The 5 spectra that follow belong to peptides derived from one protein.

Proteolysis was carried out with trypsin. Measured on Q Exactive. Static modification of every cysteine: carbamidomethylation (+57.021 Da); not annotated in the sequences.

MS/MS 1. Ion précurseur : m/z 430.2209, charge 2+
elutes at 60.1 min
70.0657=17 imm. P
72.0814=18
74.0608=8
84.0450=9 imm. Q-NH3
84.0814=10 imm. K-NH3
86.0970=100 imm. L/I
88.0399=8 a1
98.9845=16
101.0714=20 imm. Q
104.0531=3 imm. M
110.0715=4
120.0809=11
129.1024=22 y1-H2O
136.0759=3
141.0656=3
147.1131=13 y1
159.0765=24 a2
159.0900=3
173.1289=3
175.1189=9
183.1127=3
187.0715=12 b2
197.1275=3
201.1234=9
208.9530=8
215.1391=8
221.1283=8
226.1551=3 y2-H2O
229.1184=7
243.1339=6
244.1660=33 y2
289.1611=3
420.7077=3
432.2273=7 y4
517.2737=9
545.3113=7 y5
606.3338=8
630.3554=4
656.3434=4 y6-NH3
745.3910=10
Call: DAQLGMPK
Match probability: 98%
Also possible: none in contention

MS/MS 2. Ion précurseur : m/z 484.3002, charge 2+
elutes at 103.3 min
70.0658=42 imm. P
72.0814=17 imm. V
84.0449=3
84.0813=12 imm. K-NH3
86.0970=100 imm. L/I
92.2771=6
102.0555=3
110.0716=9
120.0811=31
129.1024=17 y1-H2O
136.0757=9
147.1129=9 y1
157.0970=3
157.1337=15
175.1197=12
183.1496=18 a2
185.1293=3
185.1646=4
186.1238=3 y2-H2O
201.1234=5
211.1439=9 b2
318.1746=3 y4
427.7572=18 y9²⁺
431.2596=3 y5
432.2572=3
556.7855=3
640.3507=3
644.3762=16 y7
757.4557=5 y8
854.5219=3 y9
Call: IPINVLGGGK
Match probability: 99%
Also possible: none in contention

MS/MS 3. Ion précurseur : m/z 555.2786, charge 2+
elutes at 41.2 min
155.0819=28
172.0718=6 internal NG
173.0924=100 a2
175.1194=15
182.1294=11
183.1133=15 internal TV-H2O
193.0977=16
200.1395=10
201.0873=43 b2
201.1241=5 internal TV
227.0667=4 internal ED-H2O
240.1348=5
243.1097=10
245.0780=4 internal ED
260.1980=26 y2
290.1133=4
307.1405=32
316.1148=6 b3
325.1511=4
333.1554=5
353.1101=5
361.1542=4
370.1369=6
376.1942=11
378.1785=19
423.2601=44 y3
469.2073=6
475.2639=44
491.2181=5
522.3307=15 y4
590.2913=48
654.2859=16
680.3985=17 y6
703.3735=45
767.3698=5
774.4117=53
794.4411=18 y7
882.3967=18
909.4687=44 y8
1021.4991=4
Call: AEDNGTVYLK
Match probability: 99%
Also possible: none in contention
Probable co-eluting peptide: QVDLYDNSR/2 at m/z 555.26, with y1 = 175.12; y3 = 376.19; y4 = 491.22; y5 = 654.29; y6 = 767.37; y7 = 882.40

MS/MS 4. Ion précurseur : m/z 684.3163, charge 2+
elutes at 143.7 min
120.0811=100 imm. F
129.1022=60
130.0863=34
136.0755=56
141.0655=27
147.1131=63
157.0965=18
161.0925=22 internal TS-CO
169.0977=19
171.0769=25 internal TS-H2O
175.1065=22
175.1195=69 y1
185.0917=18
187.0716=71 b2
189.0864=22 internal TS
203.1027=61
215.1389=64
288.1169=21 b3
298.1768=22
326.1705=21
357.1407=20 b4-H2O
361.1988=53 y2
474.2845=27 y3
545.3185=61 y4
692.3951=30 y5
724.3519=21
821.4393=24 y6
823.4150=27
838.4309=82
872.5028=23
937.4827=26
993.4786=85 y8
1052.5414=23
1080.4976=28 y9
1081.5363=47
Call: ADTSGDEFALWR
Match probability: 99%
Also possible: none in contention

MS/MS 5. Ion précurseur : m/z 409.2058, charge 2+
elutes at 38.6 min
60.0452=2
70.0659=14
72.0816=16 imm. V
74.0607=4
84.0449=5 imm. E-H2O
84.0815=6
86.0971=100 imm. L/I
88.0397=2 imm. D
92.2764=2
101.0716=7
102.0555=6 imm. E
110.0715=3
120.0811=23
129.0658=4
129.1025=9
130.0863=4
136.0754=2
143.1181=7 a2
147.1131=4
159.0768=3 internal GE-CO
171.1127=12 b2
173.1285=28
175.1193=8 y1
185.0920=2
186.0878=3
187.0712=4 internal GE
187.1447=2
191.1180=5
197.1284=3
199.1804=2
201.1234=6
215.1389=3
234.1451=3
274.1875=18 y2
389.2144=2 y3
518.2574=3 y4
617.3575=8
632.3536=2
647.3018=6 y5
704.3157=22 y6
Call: LGEEDVR
Match probability: 99%
Also possible: none in contention

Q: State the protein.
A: Metallo-beta-lactamase domain-containing protein (THAPSDRAFT_30659, B8CFH4, Thalassiosira pseudonana).

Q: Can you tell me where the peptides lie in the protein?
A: LGEEDVR (134-140), ADTSGDEFALWR (234-245), DAQLGMPK (249-256), AEDNGTVYLK (274-283), IPINVLGGGK (284-293).

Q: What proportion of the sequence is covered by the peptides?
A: Together they cover 47 out of 293 residues (16%).